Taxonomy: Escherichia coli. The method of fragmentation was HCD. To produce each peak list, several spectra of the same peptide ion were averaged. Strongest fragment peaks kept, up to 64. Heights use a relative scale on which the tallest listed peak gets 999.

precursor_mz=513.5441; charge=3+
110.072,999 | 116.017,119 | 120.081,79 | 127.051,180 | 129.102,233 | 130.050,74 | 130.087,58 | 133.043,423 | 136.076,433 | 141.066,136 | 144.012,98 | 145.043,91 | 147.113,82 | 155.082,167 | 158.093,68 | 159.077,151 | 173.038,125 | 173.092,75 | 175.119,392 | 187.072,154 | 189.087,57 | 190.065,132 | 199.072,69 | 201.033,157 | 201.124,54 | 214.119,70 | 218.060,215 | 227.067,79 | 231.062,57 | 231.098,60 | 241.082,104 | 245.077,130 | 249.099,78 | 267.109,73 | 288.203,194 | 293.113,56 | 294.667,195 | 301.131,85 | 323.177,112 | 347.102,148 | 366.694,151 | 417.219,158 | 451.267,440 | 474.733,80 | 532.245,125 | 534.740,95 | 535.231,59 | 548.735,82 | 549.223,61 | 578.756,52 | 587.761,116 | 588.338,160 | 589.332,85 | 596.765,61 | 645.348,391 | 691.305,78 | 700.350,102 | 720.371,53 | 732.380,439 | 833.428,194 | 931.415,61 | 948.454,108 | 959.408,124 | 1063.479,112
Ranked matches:
1) C(cam)GEEDDTSGHYLR, probability 0.99
Mods: carbamidomethylation on C1 | Chemical formula: C61H91N19O26S | Intensity explained: 66% | Cleavages seen: 11 of 12 | Order taken from the database: C1-G2
Peaks accounted for:
175.119: y1
288.203: y2
451.267: y3
294.667: y4++
645.348: y5
323.177: y5++
732.380: y6
366.694: y6++
833.428: y7
417.219: y7++
948.454: y8
474.733: y8++
1063.479: y9
532.245: y9++
596.765: y10++
218.060: b2
347.102: b3
158.093: y1-NH3
587.761: y10-H2O++
133.043: a1
190.065: a2
159.077: int GE-CO
187.072: int GE
189.087: int TS
227.067: int ED-H2O
231.062: int DD
245.077: int ED
301.131: int HY
110.072: imm(H)
136.076: imm(Y)